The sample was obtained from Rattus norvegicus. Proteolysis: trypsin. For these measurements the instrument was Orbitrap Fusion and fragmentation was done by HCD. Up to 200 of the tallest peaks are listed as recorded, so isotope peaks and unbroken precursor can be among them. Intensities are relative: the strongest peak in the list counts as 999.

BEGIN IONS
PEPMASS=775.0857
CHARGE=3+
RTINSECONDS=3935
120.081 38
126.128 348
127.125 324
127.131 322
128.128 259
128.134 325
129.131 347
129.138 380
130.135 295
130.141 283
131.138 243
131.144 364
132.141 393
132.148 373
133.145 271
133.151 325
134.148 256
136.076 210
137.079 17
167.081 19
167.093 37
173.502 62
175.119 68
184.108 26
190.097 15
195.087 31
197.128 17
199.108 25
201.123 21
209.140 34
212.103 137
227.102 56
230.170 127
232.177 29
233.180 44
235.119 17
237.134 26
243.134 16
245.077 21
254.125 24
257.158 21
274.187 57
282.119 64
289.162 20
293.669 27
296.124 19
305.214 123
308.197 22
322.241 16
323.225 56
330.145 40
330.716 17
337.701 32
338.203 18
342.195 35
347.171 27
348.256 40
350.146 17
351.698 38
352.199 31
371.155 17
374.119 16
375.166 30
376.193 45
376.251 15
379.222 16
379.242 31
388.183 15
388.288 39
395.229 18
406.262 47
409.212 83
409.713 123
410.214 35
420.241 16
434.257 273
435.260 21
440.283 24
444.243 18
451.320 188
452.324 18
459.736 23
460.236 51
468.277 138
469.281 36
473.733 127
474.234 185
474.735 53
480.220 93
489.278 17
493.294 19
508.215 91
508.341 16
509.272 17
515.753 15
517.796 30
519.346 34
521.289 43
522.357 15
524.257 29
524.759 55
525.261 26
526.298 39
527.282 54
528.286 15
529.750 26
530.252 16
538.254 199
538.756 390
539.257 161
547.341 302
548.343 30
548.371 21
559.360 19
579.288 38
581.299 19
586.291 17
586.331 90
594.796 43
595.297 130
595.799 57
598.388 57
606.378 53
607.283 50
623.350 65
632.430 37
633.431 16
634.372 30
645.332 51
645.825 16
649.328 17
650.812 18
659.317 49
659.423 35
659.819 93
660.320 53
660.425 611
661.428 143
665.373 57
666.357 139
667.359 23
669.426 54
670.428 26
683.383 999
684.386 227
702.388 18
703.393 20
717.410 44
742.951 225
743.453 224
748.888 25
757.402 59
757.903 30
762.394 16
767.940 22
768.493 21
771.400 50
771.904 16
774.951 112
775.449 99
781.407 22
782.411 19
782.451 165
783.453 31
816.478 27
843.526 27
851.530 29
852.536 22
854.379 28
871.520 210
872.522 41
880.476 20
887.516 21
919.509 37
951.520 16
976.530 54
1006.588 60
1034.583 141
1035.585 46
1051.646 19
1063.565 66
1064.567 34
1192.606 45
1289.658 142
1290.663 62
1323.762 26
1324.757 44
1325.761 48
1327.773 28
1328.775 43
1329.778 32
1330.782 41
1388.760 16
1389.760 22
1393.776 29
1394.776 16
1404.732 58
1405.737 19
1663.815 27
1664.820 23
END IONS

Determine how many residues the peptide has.
Residues: 19.

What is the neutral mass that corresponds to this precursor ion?
Mass (neutral) 2322.235 Da, computed as (m/z − 1.00728) × 3.

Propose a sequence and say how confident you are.
[+304.2071]-EILPNYPESGHVPPLSGGR 99%

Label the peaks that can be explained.
- 126.128: reporter ion
- 127.125: reporter ion
- 127.131: reporter ion
- 128.128: reporter ion
- 128.134: reporter ion
- 129.131: reporter ion
- 129.138: reporter ion
- 130.135: reporter ion
- 130.141: reporter ion
- 131.138: reporter ion
- 131.144: reporter ion
- 132.141: reporter ion
- 132.148: reporter ion
- 133.145: reporter ion
- 133.151: reporter ion
- 134.148: reporter ion
- 136.076: Y immonium
- 137.079: Y immonium M+1
- 167.093: internal GH-CO
- 175.119: y1+
- 184.108: internal PN-CO
- 195.087: internal GH
- 197.128: internal VP
- 199.108: internal PE-CO
- 201.123: internal LS
- 209.140: internal HV-CO
- 212.103: internal PN
- 227.102: internal PE
- 237.134: internal HV
- 282.119: internal SGH
- 289.162: y3+
- 293.669: y6++
- 305.214: cleaved tag
- 308.197: internal PPL
- 342.195: y7++
- 371.155: internal PESG
- 375.166: internal PNY
- 376.193: y4+
- 395.229: internal PPLS
- 406.262: a1+
- 434.257: b1+
- 435.260: b1+ M+1
- 489.278: y5+
- 508.215: internal PESGH
- 509.272: internal PPLSGG
- 519.346: a2+
- 547.341: b2+
- 548.343: b2+ M+1
- 586.331: y6+
- 607.283: internal PESGHV
- 632.430: a3+
- 633.431: a3+ M+1
- 645.332: y13++
- 660.425: b3+
- 661.428: b3+ M+1
- 665.373: y7-H2O+
- 666.357: y7-NH3+
- 667.359: y7-NH3+ M+1
- 683.383: y7+
- 684.386: y7+ M+1
- 762.394: b11-H2O++
- 771.400: b11++
- 771.904: b11++ M+1
- 782.451: y8+
- 783.453: y8+ M+1
- 843.526: a5+
- 871.520: b5+
- 872.522: b5+ M+1
- 919.509: y9+
- 976.530: y10+
- 1006.588: a6+
- 1034.583: b6+
- 1035.585: b6+ M+1
- 1063.565: y11+
- 1064.567: y11+ M+1
- 1192.606: y12+
- 1289.658: y13+
- 1290.663: y13+ M+1
- 1404.732: b10+
- 1405.737: b10+ M+1
- 1663.815: y16+
- 1664.820: y16+ M+1

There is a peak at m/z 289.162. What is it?
Peak m/z 289.162 -> y3+: the last 3 residues (GGR), charge 1+.

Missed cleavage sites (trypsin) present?
None.

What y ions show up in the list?
y1, y3, y4, y5, y6, y7, y8, y9, y10, y11, y12, y13 and y16.

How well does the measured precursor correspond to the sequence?
theoretical_mz=775.0837; error=+2.6 ppm.